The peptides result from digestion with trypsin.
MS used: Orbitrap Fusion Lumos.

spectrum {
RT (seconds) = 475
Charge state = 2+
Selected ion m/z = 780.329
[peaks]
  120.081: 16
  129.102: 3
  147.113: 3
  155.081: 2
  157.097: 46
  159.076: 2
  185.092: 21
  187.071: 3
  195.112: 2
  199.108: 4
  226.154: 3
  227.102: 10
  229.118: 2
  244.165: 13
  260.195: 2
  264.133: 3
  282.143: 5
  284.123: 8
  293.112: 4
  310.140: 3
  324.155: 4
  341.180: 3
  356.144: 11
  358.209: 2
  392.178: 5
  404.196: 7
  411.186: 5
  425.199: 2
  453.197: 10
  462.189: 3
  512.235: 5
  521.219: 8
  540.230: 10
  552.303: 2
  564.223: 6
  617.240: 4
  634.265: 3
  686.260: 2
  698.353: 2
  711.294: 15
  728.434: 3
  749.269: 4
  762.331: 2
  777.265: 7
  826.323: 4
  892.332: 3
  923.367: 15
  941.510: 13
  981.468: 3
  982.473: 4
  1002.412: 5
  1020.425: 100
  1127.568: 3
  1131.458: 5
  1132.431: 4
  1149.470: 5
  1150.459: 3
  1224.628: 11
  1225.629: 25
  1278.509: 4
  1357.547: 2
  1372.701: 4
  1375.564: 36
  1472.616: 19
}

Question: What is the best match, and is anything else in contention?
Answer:
* SPPEEPPDFC[Carbamidomethyl]C[Carbamidomethyl]PK: 0.99

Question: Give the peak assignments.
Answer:
- 120.08: Imm-F
- 129.10: y1-H2O
- 147.11: y1
- 157.10: a2
- 185.09: b2
- 195.11: internal-PP
- 199.11: internal-PE-CO
- 226.15: y2-H2O
- 227.10: internal-PE
- 244.17: y2
- 264.13: b3-H2O
- 282.14: b3
- 310.14: internal-PPD
- 324.16: internal-PPE
- 356.14: internal-PEE
- 404.20: y3
- 411.19: b4
- 453.20: internal-PPEE
- 462.19: y7++
- 512.24: a5
- 540.23: b5
- 564.22: y4
- 617.24: internal-PPDFC[Carbamidomethyl]
- 711.29: y5
- 777.27: internal-PPDFC[Carbamidomethyl]C[Carbamidomethyl]
- 826.32: y6
- 923.37: y7
- 1002.41: y8-H2O
- 1020.43: y8
- 1131.46: y9-H2O
- 1132.43: y9-NH3
- 1149.47: y9
- 1278.51: y10
- 1357.55: y11-H2O
- 1375.56: y11
- 1472.62: y12

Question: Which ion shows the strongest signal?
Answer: The peak at m/z 1020.425 is assigned to y8, which represents the last 8 residues (PPDFCCPK), charge 1+.

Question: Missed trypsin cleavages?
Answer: Missed sites: 0.

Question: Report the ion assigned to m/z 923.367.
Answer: m/z 923.367 is assigned as y7, that is, the last 7 residues (PDFCCPK), charge 1+.